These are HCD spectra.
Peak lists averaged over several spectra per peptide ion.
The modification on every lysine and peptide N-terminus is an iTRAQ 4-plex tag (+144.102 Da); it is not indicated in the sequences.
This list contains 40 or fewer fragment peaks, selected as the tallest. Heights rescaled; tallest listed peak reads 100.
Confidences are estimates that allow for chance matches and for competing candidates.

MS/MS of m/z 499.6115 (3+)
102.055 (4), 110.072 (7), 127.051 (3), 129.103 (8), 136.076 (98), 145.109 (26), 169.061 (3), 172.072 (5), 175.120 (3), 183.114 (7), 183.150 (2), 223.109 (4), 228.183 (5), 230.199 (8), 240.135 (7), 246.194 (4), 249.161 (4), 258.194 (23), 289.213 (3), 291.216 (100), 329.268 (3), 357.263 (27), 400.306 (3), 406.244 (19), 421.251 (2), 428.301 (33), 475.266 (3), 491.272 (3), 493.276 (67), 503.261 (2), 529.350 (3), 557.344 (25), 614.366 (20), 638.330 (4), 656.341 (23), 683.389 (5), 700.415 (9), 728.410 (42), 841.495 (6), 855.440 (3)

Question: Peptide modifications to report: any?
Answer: No, nothing to report.

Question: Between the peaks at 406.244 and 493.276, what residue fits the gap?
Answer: That is a gap of 87.032, so it matches serine (S) (residue mass 87.032).

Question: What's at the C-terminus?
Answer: The residue is lysine (K).

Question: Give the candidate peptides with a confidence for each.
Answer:
* LVAEGNLYSDK - almost certain, 99%

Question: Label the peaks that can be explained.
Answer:
102.055 → E immonium
136.076 → Y immonium
145.109 → whole tag
172.072 → internal-GN
230.199 → a1
258.194 → b1
291.216 → y1
329.268 → a2
357.263 → b2
400.306 → a3
406.244 → y2
428.301 → b3
475.266 → y3-H2O
493.276 → y3
529.350 → a4
557.344 → b4
614.366 → b5
638.330 → y4-H2O
656.341 → y4
700.415 → a6
728.410 → b6
841.495 → b7

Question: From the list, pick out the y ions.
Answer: y1, y2, y3 and y4.

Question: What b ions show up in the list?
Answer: b1, b2, b3, b4, b5, b6 and b7.